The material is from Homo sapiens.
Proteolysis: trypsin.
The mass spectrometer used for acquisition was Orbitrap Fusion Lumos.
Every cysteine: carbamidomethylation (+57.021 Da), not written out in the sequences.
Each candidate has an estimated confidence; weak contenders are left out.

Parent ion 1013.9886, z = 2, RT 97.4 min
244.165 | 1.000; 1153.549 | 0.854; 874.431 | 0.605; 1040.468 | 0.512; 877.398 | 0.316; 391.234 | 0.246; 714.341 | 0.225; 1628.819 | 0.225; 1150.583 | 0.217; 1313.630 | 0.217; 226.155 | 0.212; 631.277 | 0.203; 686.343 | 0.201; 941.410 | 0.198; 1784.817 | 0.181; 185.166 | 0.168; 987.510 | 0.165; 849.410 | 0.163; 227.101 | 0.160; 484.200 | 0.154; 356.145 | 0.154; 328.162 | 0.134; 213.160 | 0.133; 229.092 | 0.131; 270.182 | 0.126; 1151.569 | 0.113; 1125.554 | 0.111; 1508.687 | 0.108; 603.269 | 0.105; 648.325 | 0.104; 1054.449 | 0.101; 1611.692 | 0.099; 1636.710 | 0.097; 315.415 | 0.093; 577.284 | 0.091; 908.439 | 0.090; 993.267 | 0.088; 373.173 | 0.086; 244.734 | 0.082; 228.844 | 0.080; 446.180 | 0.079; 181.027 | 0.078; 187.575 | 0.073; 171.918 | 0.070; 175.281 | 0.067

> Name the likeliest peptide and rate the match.
VLGFCHYYLPEEQFPK
Probability: 0.99

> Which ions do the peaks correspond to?
mz,ion
244.165,y2
391.234,y3
874.431,y7
987.510,y8
1150.583,y9
1313.630,y10
213.160,b2
270.182,b3
577.284,b5
714.341,b6
877.398,b7
1040.468,b8
1153.549,b9
1508.687,b12
226.155,y2-H2O
185.166,a2
686.343,a6
849.410,a7
1125.554,a9
227.101,internal-PE
356.145,internal-PEE
631.277,internal-PEEQF

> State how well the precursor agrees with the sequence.
m/z calculated: 1013.9902. Resulting error: -1.6 ppm.

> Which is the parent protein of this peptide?
Sodium/potassium-transporting ATPase subunit alpha-3 (ATP1A3, P13637), residues 542 to 557.